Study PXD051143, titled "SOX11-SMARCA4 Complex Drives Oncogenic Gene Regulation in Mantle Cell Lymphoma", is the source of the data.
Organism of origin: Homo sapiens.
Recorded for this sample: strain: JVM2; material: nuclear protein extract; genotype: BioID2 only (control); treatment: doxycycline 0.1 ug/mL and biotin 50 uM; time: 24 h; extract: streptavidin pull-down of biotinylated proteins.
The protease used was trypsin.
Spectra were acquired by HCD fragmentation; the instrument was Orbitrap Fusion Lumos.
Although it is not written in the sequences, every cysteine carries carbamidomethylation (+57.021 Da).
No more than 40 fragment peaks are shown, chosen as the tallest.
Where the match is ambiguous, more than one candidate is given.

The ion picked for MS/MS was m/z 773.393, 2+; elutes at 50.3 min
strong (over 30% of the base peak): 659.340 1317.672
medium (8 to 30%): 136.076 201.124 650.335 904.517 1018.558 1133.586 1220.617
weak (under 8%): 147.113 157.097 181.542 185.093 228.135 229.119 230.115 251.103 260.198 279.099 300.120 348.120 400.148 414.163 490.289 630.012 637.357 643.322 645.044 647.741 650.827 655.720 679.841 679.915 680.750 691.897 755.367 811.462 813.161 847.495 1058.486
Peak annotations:
y1+	147.11
y2+	260.20
y4+	490.29
y5+	637.36
y7+	847.50
y8+	904.52
y9+	1018.56
y10+	1133.59
y11+	1220.62
y12+	1317.67
y12++	659.34
b2+	229.12
y12-H2O++	650.34
y12-NH3++	650.83
a2+	201.12
internal-PS-CO	157.10
internal-PS	185.09
internal-PSD	300.12
internal-PSDN	414.16
Best hit: VEPSDNGPLFTELK (0.99)
Elemental formula: C69H108N16O24 | Matched intensity: 76% | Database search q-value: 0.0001 | Protein: Serine/threonine-protein kinase VRK1 (VRK1, Q99986) | Taxon: Homo sapiens | Neutral mass: 1544.771 Da